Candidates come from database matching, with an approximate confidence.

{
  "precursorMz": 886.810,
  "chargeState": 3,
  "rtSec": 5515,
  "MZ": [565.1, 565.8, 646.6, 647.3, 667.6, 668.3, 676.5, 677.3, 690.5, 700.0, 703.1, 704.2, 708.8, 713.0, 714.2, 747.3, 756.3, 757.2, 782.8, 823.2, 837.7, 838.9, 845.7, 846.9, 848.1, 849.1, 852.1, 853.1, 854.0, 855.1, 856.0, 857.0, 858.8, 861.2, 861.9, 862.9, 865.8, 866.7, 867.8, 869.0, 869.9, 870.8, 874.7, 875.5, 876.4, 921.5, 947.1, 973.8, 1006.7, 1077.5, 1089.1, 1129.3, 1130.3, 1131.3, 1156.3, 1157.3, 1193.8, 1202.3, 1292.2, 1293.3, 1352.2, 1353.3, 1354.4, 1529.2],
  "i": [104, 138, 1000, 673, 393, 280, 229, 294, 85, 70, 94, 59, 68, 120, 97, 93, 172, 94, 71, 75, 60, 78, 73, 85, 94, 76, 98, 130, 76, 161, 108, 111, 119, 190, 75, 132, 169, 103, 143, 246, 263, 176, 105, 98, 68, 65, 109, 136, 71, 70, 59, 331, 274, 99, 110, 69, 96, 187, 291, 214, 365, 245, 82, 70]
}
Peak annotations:
m/z 646.6: y6
m/z 703.1: y7
m/z 973.8: y19++
m/z 1006.7: b19++
m/z 1156.3: b22++
m/z 565.1: y11++ or b10++
m/z 756.3: b14-H2O++ or y15-H2O++
m/z 1129.3: b10 or y11
Match: LEELDLSSNQLSSLPDTIGSLVSLK
Match confidence: 90%
Mods: none
Calculated mass: 2657.4011 Da
Bond coverage: 4 of 24
Neutral mass: 2657.408 Da
Order not fixed by the main ion series: L1-L6, S7-I18, S20-V22, S23-K25

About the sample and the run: The digesting enzyme was trypsin. Fragmentation by CID. Fragments were measured at unit resolution, so match them within 0.5 m/z.